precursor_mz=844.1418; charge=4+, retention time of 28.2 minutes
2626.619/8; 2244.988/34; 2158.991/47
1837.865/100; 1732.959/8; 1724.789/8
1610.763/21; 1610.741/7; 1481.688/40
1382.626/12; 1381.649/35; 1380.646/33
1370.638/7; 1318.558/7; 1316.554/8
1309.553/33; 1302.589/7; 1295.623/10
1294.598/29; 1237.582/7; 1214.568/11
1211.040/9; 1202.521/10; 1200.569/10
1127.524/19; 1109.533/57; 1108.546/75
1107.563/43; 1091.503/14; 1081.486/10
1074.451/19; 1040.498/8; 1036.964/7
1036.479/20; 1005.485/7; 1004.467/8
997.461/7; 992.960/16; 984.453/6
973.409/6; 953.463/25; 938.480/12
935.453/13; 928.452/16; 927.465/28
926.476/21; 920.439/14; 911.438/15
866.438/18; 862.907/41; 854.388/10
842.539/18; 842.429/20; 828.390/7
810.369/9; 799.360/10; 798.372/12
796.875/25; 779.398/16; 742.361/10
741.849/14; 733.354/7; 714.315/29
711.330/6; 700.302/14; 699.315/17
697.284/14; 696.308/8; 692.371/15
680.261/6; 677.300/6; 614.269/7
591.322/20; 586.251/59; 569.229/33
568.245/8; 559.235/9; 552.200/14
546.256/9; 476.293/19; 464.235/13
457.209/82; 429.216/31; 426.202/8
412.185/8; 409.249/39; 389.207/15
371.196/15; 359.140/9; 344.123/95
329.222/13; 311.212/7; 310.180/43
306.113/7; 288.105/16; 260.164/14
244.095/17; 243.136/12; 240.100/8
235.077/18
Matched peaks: 310.180 (y2 +KY), 409.249 (y3 +V), 1108.546 (y9), 1237.582 (y10 +E), 1294.598 (y11 +G), 1381.649 (y12 +S), 741.849 (y13²⁺ +T), 1610.741 (y14 +Q), 1724.789 (y15 +N), 862.907 (y15²⁺), 1837.865 (y16 +L), 992.960 (y17²⁺ +M(+15.99)), 1036.479 (y18²⁺ +S), 2158.991 (y19 +S), 329.222 (b3 +SKI), 476.293 (b4 +F), 591.322 (b5 +D), 692.371 (b6 +T), 779.398 (b7 +S), 866.438 (b8 +S), 953.463 (b9 +S), 1040.498 (b10 +S), 1127.524 (b11 +S), 1214.568 (b12 +S), 389.207 (y6-H2O²⁺), 1091.503 (y9-NH3), 546.256 (y9-NH3²⁺), 796.875 (y14-H2O²⁺), 854.388 (y15-NH3²⁺), 984.453 (y17-NH3²⁺), 1382.626 (y26-H2O²⁺), 311.212 (b3-H2O), 935.453 (b9-H2O), 1109.533 (b11-H2O), 1370.638 (b14-H2O)
Candidate: SKIFDTSSSSSSSSM(+15.99)LNQTSGEPSERN(+0.98)DVKY via the M+1 peak
Confidence: probable, 90%
PTMs: oxidation on M15 and deamidation on N27 | Molecular formula: C137H218N38O59S | Share of listed intensity explained: 42% | Backbone bonds with an ion: 22 of 30 | Neutral mass: 3372.538 Da (M+1 peak)

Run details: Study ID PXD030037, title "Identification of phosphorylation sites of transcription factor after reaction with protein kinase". The sample under study is from Malus domestica. The sample: extract: in-gel chymotrypsin digest. Cleavage enzyme: chymotrypsin. Analysis was carried out on Q Exactive.